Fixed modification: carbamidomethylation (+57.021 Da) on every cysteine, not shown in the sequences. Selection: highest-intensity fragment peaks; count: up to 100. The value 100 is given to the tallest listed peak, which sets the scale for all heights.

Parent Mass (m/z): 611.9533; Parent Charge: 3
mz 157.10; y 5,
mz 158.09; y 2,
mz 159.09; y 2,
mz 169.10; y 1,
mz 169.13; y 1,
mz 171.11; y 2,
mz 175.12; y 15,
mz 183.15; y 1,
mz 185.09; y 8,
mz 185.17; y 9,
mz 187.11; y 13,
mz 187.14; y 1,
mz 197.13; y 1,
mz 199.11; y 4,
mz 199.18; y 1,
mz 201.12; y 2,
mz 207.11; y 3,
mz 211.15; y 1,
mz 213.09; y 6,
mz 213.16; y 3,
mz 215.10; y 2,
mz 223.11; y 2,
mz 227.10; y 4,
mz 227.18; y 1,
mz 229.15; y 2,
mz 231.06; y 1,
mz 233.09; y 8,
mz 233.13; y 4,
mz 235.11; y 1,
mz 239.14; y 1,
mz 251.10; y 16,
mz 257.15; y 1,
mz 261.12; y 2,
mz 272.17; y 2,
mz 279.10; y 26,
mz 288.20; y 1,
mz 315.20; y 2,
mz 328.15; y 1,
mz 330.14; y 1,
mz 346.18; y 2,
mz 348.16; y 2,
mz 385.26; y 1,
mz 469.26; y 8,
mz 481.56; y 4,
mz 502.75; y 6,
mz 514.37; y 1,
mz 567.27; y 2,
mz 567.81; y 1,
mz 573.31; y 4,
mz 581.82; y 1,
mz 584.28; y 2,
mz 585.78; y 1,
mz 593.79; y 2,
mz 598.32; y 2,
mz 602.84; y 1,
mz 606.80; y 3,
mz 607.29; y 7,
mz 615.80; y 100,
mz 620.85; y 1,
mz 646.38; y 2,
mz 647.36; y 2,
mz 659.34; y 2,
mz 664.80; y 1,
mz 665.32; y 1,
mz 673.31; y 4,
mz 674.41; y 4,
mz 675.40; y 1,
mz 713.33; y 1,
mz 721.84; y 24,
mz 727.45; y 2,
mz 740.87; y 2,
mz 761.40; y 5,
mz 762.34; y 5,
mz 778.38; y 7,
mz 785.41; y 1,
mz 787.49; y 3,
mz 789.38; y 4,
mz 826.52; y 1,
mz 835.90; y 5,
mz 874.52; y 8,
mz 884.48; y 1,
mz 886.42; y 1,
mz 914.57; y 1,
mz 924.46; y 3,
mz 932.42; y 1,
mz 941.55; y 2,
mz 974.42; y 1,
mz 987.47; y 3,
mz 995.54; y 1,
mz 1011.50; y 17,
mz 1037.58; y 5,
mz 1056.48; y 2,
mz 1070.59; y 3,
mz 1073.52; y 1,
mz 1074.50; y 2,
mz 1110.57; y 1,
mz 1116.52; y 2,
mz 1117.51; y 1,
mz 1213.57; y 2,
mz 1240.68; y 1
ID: YDLPDPETYRDFFR
Estimated probability: 99%
Chemical formula: C85H116N20O26; Theoretical neutral mass: 1832.8370 Da; Precursor error: +0.6 ppm; Share of listed intensity explained: 58%
Fragment matches: y(1)-NH3 at 158.09; y(1) at 175.12; internal LP-CO at 183.15; internal PE-CO at 199.11; internal LP at 211.15; internal PD at 213.09; internal PE at 227.10; a(2) at 251.10; b(2) at 279.10; internal PET at 328.15; y(3) at 469.26; y(11)+++ at 481.56; y(7)++ at 502.75; y(8)++ at 567.27; y(4) at 584.28; y(9)-H2O++ at 606.80; y(9)-NH3++ at 607.29; y(9)++ at 615.80; y(10)-NH3++ at 664.80; y(10)++ at 673.31; y(11)-NH3++ at 713.33; y(11)++ at 721.84; internal PETYRD at 762.34; y(12)++ at 778.38; y(13)++ at 835.90; y(6)-NH3 at 886.42; y(7)-NH3 at 987.47; y(8)-NH3 at 1116.52; y(9)-NH3 at 1213.57
Likely interfering peptide: SPYSLCLLIR [z=2] - b(2) at 185.09; y(2) at 288.20; b(3) at 348.16; y(4) at 514.37; y(6) at 787.49; y(7) at 874.52; y(8) at 1037.58

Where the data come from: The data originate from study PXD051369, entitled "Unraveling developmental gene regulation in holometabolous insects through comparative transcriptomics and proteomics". The sample was obtained from Bombyx mori. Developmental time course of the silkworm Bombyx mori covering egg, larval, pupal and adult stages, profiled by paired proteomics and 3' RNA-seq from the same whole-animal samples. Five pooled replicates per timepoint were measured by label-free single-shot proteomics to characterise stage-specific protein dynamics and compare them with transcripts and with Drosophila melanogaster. Sample conditions: material: whole animal; time: pupa, day 3 post-pupation; stage: pupa. Cleavage enzyme: trypsin. Acquired on Orbitrap Exploris 480 with HCD.